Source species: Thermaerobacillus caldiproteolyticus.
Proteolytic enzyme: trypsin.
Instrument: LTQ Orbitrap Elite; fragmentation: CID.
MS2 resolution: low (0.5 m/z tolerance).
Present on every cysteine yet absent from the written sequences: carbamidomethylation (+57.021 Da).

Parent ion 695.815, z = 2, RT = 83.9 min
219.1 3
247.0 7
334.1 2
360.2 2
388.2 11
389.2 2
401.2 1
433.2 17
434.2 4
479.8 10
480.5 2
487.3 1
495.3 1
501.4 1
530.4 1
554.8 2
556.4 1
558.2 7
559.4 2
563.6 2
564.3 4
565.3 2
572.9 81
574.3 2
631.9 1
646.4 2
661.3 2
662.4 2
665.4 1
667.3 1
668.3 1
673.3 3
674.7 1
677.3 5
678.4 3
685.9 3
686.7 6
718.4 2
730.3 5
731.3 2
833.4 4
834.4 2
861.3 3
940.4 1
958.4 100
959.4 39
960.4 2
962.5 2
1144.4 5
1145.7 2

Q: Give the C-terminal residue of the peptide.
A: R, arginine.

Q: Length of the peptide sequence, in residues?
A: Number of residues: 12.

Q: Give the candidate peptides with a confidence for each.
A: VFWPMGDGPNDR
Confidence: very high
Close rivals: none

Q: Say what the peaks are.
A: y9 (958.4); y10^2 (572.9); y9 M+1 (959.4); b3 (433.2); y9^2 (479.8); y5 (558.2); b2 (247.0); y10 (1144.4); y7 (730.3); b7 (833.4); b3 M+1 (434.2); y6 (673.3); a2 (219.1); y8 (861.3); y11^2 (646.4); b5 (661.3); y5 M+1 (559.4); b7 M+1 (834.4); b6 (718.4); y7 M+1 (731.3)

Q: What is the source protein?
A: Voltage-dependent potassium channel beta subunit (HNR31_002910, A0A7W0BZZ3), residues 81 to 92.

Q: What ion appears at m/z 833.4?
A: m/z 833.4, ion b7, the first 7 residues (VFWPMGD), charge 1+.

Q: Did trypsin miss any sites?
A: Count: 0.

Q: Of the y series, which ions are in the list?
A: y5, y6, y7, y8, y9, y10 and y11.